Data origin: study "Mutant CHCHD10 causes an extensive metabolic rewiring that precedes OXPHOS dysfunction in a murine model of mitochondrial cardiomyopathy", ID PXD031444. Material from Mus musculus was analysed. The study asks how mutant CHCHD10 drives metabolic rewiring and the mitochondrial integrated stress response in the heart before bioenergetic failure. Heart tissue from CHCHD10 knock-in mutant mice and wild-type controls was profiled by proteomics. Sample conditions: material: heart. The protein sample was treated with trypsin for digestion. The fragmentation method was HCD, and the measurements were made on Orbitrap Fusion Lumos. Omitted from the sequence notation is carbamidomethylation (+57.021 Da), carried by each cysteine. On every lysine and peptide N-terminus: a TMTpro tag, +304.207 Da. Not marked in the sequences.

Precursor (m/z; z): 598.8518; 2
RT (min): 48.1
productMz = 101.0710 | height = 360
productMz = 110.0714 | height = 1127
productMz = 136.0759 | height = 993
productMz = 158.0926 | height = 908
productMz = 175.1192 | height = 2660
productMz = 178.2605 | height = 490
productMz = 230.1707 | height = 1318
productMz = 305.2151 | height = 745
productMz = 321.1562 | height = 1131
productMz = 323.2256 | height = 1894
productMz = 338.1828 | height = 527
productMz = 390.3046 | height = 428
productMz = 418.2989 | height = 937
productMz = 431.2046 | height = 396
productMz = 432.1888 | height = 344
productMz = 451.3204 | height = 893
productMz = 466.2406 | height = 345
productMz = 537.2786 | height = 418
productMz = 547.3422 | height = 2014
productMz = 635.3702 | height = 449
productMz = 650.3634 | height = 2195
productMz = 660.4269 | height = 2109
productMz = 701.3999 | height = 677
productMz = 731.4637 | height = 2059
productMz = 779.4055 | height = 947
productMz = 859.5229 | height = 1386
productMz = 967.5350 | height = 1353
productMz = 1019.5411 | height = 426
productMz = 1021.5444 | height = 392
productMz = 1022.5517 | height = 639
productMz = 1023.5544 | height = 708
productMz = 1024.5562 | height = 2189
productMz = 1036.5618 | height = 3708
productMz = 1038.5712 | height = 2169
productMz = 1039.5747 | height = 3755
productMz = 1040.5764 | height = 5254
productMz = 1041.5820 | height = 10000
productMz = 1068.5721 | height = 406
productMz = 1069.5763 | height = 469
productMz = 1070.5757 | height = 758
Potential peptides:
1. LELAQYR | 99%
PTMs: only the fixed ones; Calculated monoisotopic mass: 1195.6886 Da; Precursor error: +0.4 ppm; Explained intensity: 34%; Measured neutral mass: 1195.689 Da; Order taken from the database: none
Fragment ions:
| m/z | ion |
|---|---|
| 175.1192 | y1+ |
| 338.1828 | y2+ |
| 466.2406 | y3+ |
| 537.2786 | y4+ |
| 650.3634 | y5+ |
| 779.4055 | y6+ |
| 418.2989 | b1+ |
| 547.3422 | b2+ |
| 660.4269 | b3+ |
| 731.4637 | b4+ |
| 859.5229 | b5+ |
| 158.0926 | y1-NH3+ |
| 321.1562 | y2-NH3+ |
| 390.3046 | a1+ |
| 101.0710 | immonium Q |
| 136.0759 | immonium Y |
| 305.2151 | tag ion |